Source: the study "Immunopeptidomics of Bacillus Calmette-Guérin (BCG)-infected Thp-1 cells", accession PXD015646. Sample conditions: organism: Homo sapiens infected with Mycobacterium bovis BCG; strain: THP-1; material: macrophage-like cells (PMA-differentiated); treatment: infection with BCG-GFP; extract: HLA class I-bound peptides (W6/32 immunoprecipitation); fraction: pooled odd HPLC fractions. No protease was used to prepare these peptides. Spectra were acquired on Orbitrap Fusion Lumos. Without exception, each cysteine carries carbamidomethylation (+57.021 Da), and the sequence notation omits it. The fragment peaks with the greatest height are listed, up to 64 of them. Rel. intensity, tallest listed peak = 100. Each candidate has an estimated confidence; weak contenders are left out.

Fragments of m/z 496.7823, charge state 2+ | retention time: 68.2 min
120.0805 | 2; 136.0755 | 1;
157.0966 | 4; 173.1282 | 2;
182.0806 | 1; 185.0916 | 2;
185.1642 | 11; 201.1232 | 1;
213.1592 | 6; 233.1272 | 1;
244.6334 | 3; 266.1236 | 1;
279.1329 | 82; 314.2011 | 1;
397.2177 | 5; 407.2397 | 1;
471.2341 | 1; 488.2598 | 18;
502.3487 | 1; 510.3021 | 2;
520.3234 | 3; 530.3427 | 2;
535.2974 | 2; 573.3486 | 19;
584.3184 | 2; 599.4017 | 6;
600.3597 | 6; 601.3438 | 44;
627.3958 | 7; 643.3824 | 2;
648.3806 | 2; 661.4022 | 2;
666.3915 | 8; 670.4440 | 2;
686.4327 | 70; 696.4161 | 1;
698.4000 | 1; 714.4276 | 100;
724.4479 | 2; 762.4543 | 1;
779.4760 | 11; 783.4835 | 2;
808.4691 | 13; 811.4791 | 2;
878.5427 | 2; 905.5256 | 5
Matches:
1. SPFRIIPY (confidence 0.99)
Mass error: +1.0 ppm | Intensity explained: 83% | Cleavages seen: 7 of 7 | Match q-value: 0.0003 | Protein: Period circadian protein homolog 3 (PER3, P56645) | Order not fixed by the main ion series: none
Assigned peaks: 120.0805: F immonium; 136.0755: Y immonium; 157.0966: a2; 182.0806: y1; 185.0916: b2; 244.6334: b4 2+; 279.1329: y2; 471.2341: b4-NH3; 488.2598: b4; 530.3427: internal-FRII; 573.3486: a5; 584.3184: b5-NH3; 601.3438: b5; 627.3958: internal-PFRII; 661.4022: y5; 686.4327: a6; 696.4161: b6-H2O; 714.4276: b6; 724.4479: internal-PFRIIP; 783.4835: a7; 808.4691: y6; 811.4791: b7; 905.5256: y7